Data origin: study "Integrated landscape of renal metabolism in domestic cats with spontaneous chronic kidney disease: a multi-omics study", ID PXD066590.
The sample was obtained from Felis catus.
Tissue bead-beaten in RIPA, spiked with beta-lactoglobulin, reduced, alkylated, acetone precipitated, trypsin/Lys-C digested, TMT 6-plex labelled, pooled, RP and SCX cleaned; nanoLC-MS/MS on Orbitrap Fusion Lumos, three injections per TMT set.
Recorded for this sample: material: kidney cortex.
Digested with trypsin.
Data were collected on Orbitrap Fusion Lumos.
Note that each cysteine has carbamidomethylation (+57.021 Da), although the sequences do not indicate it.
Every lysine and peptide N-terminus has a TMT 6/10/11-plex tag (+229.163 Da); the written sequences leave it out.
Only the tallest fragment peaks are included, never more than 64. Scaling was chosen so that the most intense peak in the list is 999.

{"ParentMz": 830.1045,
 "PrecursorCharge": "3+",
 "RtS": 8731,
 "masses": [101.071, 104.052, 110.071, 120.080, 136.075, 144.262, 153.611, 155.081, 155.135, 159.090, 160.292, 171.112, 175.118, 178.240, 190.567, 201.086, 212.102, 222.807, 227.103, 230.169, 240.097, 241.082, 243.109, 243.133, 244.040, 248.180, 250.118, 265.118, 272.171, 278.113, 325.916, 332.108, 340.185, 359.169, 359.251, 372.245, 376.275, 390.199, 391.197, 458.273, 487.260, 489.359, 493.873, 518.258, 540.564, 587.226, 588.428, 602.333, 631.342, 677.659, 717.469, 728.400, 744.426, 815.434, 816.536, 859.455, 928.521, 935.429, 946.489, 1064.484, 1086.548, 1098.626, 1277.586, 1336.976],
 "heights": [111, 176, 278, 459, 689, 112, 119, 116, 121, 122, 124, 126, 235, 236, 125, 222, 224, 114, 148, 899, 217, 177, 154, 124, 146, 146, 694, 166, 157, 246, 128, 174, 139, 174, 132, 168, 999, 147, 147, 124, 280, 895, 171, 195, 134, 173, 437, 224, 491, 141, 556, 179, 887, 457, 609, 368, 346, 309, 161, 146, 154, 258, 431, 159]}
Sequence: CQLIDSSEDLGLISIQGPASR
Probability correct: 0.99
Also possible: none close
PTMs: only the fixed ones
Molecular formula: C102[13C]4H179N28[15N]O37S
Precursor mass error: +3.0 ppm
Source protein: Sarcosine dehydrogenase (SARDH, A0ABI7VTS0)
Residues: 741-761
Order not fixed by the main ion series: S7-D9, G11-L12, I15-Q16, G17-S20
Fragment ions:
* 175.118 = y1
* 487.260 = y5
* 728.400 = y7
* 815.434 = y8
* 928.521 = y9
* 1098.626 = y11
* 390.199 = b1
* 518.258 = b2
* 631.342 = b3
* 744.426 = b4
* 859.455 = b5
* 946.489 = b6
* 1277.586 = b9
* 332.108 = int(SED)
* 101.071 = immonium Q
* 230.169 = whole tag